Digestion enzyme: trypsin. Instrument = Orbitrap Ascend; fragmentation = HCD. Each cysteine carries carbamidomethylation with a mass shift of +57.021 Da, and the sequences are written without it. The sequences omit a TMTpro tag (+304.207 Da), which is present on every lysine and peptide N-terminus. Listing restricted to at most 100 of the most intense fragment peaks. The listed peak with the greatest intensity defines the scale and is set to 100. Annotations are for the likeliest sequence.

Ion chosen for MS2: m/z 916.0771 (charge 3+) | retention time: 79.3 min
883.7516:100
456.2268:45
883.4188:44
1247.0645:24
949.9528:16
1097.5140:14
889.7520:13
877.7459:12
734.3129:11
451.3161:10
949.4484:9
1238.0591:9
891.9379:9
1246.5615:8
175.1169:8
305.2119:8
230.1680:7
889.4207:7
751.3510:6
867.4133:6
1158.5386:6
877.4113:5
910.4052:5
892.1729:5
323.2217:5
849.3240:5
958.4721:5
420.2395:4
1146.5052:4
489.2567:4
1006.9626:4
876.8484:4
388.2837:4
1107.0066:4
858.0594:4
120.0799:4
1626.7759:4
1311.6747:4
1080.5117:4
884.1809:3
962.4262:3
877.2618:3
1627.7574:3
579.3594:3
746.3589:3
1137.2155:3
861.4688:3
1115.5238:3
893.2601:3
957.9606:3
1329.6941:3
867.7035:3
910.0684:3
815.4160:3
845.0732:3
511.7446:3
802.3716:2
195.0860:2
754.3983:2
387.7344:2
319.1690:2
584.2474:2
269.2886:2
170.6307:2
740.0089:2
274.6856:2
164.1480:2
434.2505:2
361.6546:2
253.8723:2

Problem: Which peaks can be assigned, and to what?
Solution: 175.1169 = y1 +R, 319.1690 = y3 +GS, 456.2268 = y4 +H, 962.4262 = y8, 1158.5386 = y10 +PV, 1626.7759 = y15, 891.9379 = y16++ +R, 1080.5117 = y19++ +FDD, 420.2395 = b1 +D, 734.3129 = b3 +S(ph)F, 849.3240 = b4 +D, 949.4484 = b14++, 1006.9626 = b15++ +D, 489.2567 = b2-H3PO4, 751.3510 = b4-H3PO4, 511.7446 = b6-H3PO4++, 957.9606 = b15-H3PO4++, 883.4188 = precursor-H3PO4+++, 910.0684 = precursor-H2O+++, 910.4052 = precursor-NH3+++, 120.0799 = imm F, 305.2119 = intact tag, 883.7516 = precursor-H3PO4+++ isotope, 949.9528 = b14++ isotope

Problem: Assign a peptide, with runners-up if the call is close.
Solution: DS(ph)FDDRGPSLNPVLDYDHGSR
Certainty: confident, 99%